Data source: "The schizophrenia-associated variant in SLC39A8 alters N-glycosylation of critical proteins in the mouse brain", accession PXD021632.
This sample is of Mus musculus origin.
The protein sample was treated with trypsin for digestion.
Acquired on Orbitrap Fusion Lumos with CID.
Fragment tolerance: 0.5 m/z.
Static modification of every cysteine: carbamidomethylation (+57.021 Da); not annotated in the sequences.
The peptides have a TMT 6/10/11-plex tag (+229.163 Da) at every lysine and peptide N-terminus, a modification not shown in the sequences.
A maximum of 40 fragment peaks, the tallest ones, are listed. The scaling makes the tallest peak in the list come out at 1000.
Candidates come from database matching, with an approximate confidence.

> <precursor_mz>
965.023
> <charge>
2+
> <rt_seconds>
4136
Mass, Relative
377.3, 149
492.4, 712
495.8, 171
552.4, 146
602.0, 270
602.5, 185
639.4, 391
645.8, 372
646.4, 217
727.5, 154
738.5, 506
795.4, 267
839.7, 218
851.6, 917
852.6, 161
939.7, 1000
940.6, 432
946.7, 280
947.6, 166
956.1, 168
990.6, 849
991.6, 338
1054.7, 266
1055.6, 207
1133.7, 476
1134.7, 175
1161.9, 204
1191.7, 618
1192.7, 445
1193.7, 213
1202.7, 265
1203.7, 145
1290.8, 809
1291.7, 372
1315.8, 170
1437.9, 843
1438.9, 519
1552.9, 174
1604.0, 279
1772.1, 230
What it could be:
1. FDFVHDLVLYLYR, probability 99%
Mods: only the fixed ones | Matched intensity: 72% | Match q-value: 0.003 | Residues the ladder does not order: Y10-R13
Fragment ions:
- 377.3: b1
- 492.4: b2
- 495.8: b6^2
- 552.4: b7^2
- 602.0: b8^2
- 639.4: b3
- 645.8: y10^2
- 727.5: y5
- 738.5: b4
- 939.7: y7
- 940.6: y7 isotope
- 956.1: precursor-H2O^2
- 990.6: b6
- 991.6: b6 isotope
- 1054.7: y8
- 1055.6: y8 isotope
- 1191.7: y9
- 1192.7: y9 isotope
- 1202.7: b8
- 1203.7: b8 isotope
- 1290.8: y10
- 1291.7: y10 isotope
- 1315.8: b9
- 1437.9: y11
- 1438.9: y11 isotope
- 1552.9: y12